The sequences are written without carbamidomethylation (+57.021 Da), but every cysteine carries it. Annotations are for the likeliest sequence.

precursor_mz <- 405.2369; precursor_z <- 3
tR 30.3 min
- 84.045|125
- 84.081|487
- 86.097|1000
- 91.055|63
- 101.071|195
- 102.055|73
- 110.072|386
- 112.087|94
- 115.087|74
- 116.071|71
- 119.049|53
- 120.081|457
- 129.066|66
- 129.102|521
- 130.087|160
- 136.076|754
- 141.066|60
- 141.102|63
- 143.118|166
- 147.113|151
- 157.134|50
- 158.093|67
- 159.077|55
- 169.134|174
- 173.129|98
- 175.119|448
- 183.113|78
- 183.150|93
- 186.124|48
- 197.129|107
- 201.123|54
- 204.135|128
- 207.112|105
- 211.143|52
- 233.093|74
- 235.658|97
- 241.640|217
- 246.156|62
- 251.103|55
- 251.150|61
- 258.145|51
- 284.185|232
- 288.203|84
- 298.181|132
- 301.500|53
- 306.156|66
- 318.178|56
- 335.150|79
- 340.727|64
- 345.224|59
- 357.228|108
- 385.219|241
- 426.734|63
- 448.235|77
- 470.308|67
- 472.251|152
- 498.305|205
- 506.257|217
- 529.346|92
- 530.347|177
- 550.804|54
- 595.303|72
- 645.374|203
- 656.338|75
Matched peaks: y1 +K 147.113, y2 +G 204.135, y3 +N 318.178, y5 +TS 506.257, y10++ 550.804, b3 +LDR 385.219, b4 +I 498.305, b5++ +P 298.181, y1-H2O 129.102, y1-NH3 130.087, y2-H2O 186.124, a2 201.123, a3 357.228, a4 470.308, immonium K-NH3 84.081, immonium L/I 86.097, immonium R-NH3 112.087
Match: LDRIPLTSNGK (very high, 99%)
PTMs: none; Formula: C52H92N16O17; Calculated monoisotopic mass: 1212.6826 Da; Mass error: +5.1 ppm; Intensity explained: 38%; Backbone bonds with an ion: 8 of 10

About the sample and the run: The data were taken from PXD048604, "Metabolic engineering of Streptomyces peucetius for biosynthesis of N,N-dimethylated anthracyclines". The sample is from Streptomyces peucetius subsp. caesius. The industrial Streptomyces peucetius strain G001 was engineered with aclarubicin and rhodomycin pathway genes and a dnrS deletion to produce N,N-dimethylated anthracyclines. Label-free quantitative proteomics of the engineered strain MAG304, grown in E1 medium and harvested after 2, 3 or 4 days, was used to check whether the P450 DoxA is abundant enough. The enzyme used for digestion was trypsin. Data were collected with HCD fragmentation on Q Exactive HF.